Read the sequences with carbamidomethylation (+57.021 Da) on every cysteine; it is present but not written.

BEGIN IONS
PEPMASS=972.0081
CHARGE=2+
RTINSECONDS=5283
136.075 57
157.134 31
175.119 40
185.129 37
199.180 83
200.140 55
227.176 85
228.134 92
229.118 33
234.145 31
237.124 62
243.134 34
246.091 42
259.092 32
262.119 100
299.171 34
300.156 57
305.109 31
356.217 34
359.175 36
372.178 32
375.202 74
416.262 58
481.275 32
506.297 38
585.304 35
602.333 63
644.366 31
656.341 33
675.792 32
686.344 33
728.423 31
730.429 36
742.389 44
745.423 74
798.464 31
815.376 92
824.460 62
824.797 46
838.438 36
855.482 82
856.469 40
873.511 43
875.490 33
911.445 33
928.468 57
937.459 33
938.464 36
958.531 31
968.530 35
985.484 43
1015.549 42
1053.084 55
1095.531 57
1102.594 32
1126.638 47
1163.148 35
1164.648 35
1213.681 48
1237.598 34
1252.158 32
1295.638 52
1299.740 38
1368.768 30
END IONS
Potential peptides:
- LIEESNELGPVGGIFNLAA (prob. 90%)
Chemical formula: C87H139N21O29 | Error: -1.6 ppm | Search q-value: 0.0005 | Species: Psylliodes chrysocephalus | Order not shown by the fragments: E4-N6, P10-G13, I14-A19
Ion assignments:
| m/z | ion |
|---|---|
| 199.180 | a2 |
| 227.176 | b2 |
| 228.134 | int GGI |
| 299.171 | int NLA |
| 300.156 | int ELG |
| 356.217 | b3 |
| 372.178 | int IEE |
| 375.202 | int IFN |
| 686.344 | b6 |
| 815.376 | b7 |
| 911.445 | b8-NH3 |
| 928.468 | b8 |
| 958.531 | y10 |
| 985.484 | b9 |
| 1015.549 | y11 |
| 1295.638 | b13 |

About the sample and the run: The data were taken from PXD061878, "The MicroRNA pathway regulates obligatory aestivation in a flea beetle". The sample comes from Psylliodes chrysocephalus. Conditions of this sample: material: whole body, adult females (pool of 4). Protein digestion was performed with trypsin. Data were collected with HCD fragmentation on Q Exactive.